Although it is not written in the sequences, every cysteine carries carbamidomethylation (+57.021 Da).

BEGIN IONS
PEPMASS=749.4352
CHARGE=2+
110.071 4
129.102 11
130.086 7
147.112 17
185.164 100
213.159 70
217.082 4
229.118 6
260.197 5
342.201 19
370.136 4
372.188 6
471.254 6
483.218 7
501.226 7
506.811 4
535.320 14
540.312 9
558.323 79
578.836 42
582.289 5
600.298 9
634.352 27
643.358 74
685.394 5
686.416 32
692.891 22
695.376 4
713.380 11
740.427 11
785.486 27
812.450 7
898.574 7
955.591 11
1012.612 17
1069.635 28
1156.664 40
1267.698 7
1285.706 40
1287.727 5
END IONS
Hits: unknown

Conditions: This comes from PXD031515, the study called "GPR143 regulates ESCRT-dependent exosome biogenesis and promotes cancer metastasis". The sample was prepared from Homo sapiens. Acquisition instrument: Q Exactive.